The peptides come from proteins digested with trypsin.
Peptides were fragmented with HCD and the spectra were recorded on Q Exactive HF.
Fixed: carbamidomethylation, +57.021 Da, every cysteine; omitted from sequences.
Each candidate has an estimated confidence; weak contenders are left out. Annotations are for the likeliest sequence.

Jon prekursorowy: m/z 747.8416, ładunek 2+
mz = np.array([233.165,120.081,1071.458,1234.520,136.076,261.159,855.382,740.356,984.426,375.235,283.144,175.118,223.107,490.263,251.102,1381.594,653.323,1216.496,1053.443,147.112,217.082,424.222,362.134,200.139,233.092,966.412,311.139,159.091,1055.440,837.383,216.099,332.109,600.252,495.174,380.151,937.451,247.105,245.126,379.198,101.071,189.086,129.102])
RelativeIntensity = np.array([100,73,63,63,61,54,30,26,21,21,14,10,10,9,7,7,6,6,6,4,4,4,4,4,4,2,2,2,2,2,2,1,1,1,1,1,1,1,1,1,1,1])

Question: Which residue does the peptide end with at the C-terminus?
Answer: It is arginine (R).

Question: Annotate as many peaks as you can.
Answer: y1+ +R = 175.118, y3+ +LS = 375.235, y4+ +D = 490.263, y5+ +Y = 653.323, y6+ +S = 740.356, y7+ +D = 855.382, y8+ +E = 984.426, y9+ +S = 1071.458, y10+ +Y = 1234.520, y11+ +F = 1381.594, b2+ +LF = 261.159, b3+ +Y = 424.222, y2-NH3+ = 245.126, y8-H2O+ = 966.412, y9-H2O+ = 1053.443, a2+ = 233.165, internal SE-CO = 189.086, internal SE = 217.082, internal YS-CO = 223.107, internal YS-H2O = 233.092, internal YS = 251.102, internal FY-CO = 283.144, internal FY = 311.139, internal SED = 332.109, internal YSED = 495.174, imm(F) = 120.081, imm(Y) = 136.076

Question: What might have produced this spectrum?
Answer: LFYSEDSYDLSR (high, 99%)

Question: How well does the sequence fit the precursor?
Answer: From the calculated m/z, 747.8410, an error of +0.8 ppm follows.